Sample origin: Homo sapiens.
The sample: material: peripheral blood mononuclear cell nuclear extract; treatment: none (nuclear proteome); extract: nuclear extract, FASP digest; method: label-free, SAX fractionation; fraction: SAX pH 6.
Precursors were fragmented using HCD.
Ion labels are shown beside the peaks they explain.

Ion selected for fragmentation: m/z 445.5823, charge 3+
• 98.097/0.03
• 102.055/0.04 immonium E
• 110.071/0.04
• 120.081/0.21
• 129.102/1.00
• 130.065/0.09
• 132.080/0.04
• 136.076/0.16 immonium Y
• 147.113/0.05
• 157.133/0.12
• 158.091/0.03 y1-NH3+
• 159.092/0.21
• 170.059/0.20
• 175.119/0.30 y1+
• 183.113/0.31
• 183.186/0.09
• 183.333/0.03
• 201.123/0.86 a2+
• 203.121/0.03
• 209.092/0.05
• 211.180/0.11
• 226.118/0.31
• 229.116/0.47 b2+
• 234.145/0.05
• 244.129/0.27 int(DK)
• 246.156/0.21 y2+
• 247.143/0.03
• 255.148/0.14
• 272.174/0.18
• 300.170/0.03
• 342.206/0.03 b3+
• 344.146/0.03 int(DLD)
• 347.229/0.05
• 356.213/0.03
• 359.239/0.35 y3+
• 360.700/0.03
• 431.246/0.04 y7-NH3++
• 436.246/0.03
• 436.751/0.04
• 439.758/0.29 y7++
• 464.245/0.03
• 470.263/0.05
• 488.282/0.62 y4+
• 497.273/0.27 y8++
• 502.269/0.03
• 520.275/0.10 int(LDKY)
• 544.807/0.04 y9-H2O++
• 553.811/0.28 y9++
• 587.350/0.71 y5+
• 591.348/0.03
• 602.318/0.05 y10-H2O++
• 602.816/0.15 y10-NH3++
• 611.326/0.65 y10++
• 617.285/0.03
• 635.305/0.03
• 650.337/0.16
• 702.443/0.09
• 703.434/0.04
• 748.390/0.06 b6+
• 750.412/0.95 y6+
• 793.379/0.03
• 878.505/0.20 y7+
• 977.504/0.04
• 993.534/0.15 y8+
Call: LDLDKYVEIAR
How sure: very strong
Mods: none
Theoretical neutral mass: 1333.7242 Da
Explained intensity: 64%
From protein: Serine/threonine-protein phosphatase 6 catalytic subunit (PPP6C, O00743)
Residues: 4-14
Organism: Homo sapiens
Order taken from the database: none